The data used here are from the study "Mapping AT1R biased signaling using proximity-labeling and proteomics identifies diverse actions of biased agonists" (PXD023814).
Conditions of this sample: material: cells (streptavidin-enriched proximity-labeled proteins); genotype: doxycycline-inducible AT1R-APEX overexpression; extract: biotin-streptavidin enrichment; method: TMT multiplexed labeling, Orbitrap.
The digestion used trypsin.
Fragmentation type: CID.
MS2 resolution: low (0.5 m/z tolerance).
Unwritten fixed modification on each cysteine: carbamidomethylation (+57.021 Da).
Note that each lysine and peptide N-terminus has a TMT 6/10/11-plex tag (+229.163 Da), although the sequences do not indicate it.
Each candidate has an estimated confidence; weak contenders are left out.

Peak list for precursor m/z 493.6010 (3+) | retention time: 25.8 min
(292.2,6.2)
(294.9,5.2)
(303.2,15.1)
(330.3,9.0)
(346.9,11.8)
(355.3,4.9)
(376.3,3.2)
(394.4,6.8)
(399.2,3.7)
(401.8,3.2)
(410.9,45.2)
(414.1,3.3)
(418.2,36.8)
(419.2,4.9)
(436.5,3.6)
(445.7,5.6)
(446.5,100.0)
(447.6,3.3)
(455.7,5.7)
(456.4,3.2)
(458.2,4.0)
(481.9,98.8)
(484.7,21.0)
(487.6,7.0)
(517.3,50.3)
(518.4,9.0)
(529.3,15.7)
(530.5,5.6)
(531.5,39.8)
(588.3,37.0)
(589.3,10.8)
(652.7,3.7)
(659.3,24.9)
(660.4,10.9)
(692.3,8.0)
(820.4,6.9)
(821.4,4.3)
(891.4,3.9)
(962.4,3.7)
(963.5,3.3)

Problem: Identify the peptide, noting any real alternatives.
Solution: LGEYQAAVDGAR
Match confidence: firm, 99%
Alternatives: -

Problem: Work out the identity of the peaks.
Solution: 303.2 -> y3, 418.2 -> y4, 517.3 -> y5, 588.3 -> y6, 294.9 -> y6^2, 659.3 -> y7, 330.3 -> y7^2, 394.4 -> y8^2, 529.3 -> b3, 692.3 -> b4, 346.9 -> b4^2, 820.4 -> b5, 410.9 -> b5^2, 891.4 -> b6, 446.5 -> b6^2, 962.4 -> b7, 481.9 -> b7^2, 531.5 -> b8^2, 419.2 -> y4 M+1, 518.4 -> y5 M+1, 530.5 -> b3 M+1, 589.3 -> y6 M+1, 660.4 -> y7 M+1, 821.4 -> b5 M+1

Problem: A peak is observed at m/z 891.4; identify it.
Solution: m/z 891.4 represents b6, namely the first 6 residues (LGEYQA), charge 1+.

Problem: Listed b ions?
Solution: b3, b4, b5, b6, b7 and b8.

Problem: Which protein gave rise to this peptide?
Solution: Clathrin heavy chain 1 (CLTC, Q00610), residues 1234 to 1245.

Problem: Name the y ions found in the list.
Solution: y3, y4, y5, y6, y7 and y8.